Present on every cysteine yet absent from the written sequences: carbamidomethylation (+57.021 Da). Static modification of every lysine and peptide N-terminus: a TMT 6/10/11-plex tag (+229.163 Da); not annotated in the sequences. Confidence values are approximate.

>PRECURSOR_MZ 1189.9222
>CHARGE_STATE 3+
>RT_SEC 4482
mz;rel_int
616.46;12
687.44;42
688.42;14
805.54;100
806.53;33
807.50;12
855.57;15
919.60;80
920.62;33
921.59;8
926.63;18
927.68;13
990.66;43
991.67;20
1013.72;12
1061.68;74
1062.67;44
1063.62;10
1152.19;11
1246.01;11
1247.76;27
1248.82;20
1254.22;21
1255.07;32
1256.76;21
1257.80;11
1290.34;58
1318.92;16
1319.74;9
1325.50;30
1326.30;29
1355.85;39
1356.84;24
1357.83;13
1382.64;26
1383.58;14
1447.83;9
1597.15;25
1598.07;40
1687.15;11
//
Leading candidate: VAESAPAASGSVVSMLDDGFEAWAANPSNMK
Estimated probability: 99%
Theoretical neutral mass: 3566.7427 Da
Mass error: +0.6 ppm
Matched intensity: 78%
Backbone bonds with an ion: 15 of 30
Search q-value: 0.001
Source protein: Uncharacterized protein (PECAL_6P00750, A0A8J2X329)
Protein positions: 71-101
Order taken from the database: V1-S4, P6-A7, G10-V12, S14-F20, P27-M30
Explained peaks: 805.54 y5; 919.60 y6; 990.66 y7; 1061.68 y8; 1247.76 y9; 1318.92 y10; 1447.83 y11; 616.46 b4; 687.44 b5; 855.57 b7; 926.63 b8; 1013.72 b9; 1256.76 b12; 1355.85 b13; 1254.22 b23²⁺; 1325.50 b25²⁺; 1382.64 b26²⁺; 1597.15 b30²⁺; 1152.19 b22-H2O²⁺; 688.42 b5+i; 806.53 y5+i; 920.62 y6+i; 927.68 b8+i; 991.67 y7+i; 1062.67 y8+i; 1248.82 y9+i; 1257.80 b12+i; 1319.74 y10+i; 1356.84 b13+i

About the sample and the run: Source organism: Pelagomonas calceolata. The sample: strain: CCMP1756; material: cells; medium: Aquil synthetic seawater; mixed conditions: iron replete, deplete and resupply at high and low light, day and night, plus pooled reference; fraction: 10. Peptides were generated by digestion with trypsin. Measured on LTQ Orbitrap Velos (CID). Low-resolution MS/MS; allow 0.5 m/z on fragment masses.